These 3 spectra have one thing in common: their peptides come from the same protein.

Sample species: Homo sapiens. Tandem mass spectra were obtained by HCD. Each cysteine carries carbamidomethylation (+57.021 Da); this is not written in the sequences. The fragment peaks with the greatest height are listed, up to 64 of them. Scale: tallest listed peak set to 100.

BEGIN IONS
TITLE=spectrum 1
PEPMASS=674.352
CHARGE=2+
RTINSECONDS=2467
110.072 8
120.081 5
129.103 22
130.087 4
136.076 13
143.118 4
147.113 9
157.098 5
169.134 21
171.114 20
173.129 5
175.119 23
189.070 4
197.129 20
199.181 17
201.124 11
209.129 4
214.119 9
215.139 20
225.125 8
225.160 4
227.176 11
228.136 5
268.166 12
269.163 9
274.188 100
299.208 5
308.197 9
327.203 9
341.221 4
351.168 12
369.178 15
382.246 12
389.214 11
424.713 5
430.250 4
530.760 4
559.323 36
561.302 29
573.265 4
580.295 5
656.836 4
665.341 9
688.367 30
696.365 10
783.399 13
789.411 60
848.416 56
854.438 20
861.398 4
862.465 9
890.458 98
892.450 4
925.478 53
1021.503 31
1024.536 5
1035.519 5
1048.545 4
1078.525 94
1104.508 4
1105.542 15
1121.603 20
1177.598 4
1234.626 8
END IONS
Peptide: LGVGMTTEGIDVR (99%)
Annotation: 274.188 = y2, 890.458 = y8, 1078.525 = y10, 789.411 = y7, 559.323 = y5, 1021.503 = y9, 688.367 = y6, 175.119 = y1, 129.103 = int(GV-CO), 171.114 = b2, 389.214 = y3, 214.119 = int(GVG), 665.341 = precursor-H2O++, 327.203 = b4, 1234.626 = y12, 299.208 = a4, 157.098 = int(GV), 580.295 = y11-H2O++, 530.760 = y10-H2O++, 189.070 = int(GM), 1177.598 = y11, 143.118 = a2

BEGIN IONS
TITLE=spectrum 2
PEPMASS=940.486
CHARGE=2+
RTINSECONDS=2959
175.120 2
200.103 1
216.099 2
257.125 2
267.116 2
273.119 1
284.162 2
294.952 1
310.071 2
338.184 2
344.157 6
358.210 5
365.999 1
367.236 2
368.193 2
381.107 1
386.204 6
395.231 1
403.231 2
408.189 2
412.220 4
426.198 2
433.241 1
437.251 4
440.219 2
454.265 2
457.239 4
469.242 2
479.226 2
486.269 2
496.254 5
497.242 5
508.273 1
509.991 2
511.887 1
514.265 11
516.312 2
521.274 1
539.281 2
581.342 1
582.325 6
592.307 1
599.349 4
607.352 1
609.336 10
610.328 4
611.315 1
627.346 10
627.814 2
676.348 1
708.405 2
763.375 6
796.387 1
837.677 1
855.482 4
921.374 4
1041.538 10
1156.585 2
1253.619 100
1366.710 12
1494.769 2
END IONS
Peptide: GLSGAQIPDGEFTAVVYR (99%)
Annotation: 1253.619 = y11, 1366.710 = y12, 514.265 = b6, 627.346 = b7, 1041.538 = y9, 609.336 = b7-H2O, 386.204 = b5, 344.157 = int(SGAQ), 358.210 = a5, 497.242 = b6-NH3, 496.254 = b6-H2O, 610.328 = b7-NH3, 855.482 = y7, 437.251 = y3, 708.405 = y6, 175.120 = y1, 257.125 = int(GAQ), 338.184 = y2, 368.193 = b5-H2O, 216.099 = int(SGA), 1494.769 = y13, 1156.585 = y10, 486.269 = a6, 521.274 = y9++, 607.352 = y5, 200.103 = int(AQ)

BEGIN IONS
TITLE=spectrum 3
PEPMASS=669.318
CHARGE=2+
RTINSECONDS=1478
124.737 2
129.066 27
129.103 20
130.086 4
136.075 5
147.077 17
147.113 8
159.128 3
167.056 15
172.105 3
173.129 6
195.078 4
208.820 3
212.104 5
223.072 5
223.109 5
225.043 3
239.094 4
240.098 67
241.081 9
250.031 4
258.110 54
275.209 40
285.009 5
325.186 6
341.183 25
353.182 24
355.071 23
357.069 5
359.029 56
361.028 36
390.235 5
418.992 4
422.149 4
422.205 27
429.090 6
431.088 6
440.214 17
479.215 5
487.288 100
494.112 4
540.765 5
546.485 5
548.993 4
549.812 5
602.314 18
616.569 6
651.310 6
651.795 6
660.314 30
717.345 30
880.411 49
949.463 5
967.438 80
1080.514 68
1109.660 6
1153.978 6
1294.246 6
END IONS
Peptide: EQLSYDDPDKK (99%)
Annotation: 487.288 = y4, 967.438 = y8, 1080.514 = y9, 240.098 = b2-H2O, 258.110 = b2, 880.411 = y7, 275.209 = y2, 717.345 = y6, 660.314 = precursor-H2O++, 341.183 = int(PDK), 353.182 = b3-H2O, 129.103 = y1-H2O, 602.314 = y5, 440.214 = b4-H2O, 241.081 = b2-NH3, 147.113 = y1, 136.075 = imm(Y), 390.235 = y3, 479.215 = int(LSYD), 540.765 = y9++, 130.086 = y1-NH3

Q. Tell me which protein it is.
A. Intraflagellar transport protein 70B (IFT70B, Q8N4P2).

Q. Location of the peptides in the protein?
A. GLSGAQIPDGEFTAVVYR (3-20), LGVGMTTEGIDVR (225-237), EQLSYDDPDKK (529-539).

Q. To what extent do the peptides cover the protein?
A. 42 of 665 amino acid residues (6%).